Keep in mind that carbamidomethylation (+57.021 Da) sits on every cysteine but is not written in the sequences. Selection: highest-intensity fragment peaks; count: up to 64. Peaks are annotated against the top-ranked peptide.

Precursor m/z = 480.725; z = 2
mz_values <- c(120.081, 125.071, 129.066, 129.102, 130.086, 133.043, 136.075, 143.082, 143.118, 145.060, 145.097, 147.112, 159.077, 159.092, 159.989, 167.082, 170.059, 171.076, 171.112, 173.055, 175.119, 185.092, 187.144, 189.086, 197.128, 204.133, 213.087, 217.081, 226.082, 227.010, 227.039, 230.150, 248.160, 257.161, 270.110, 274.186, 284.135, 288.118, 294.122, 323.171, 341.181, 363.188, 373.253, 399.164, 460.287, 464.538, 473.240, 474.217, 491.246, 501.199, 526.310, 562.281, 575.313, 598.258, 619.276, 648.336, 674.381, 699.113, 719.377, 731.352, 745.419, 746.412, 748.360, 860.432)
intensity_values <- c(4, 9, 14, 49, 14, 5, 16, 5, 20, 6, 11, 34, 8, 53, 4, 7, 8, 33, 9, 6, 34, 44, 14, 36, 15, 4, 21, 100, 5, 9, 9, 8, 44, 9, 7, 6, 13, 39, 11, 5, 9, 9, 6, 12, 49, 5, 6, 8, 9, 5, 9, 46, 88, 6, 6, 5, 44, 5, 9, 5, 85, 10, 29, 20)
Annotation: y1-H2O (129.10); y1-NH3 (130.09); y1 (147.11); imm. W (159.09); a2 (185.09); b2 (213.09); y2-H2O (230.15); y2 (248.16); y3 (363.19); b3 (399.16); y4-H2O (473.24); y4-NH3 (474.22); y4 (491.25); y5 (562.28); b5 (598.26); y6 (748.36)
Shortlist:
#1 DPWAQDTK [0.99]
Elemental formula: C42H61N11O15; Calculated mass: 959.4349 Da; Share of listed intensity explained: 32%; Bonds covered: 6 of 7; Protein: Chromatin assembly factor 1 subunit A (CHAF1A, Q13111)
Likely interfering peptide: TDAVDSVVR, charge 2, m/z 481.25; its peaks: y1 (175.12); b2 (217.08); y2 (274.19); b3 (288.12); y3 (373.25); y4 (460.29); y5 (575.31); y6 (674.38); y7 (745.42)

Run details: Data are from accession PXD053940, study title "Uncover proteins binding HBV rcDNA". Derived from Homo sapiens. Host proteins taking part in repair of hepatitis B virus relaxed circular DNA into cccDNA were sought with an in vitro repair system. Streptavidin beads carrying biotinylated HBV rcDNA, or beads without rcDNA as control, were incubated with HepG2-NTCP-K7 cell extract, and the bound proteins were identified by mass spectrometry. The sample: strain: HepG2-NTCP-K7; material: cell extract; time: 5 min; extract: streptavidin bead pull-down, urea elution. Cleavage enzyme: trypsin. MS2 spectra: HCD, acquired on Orbitrap Exploris 480.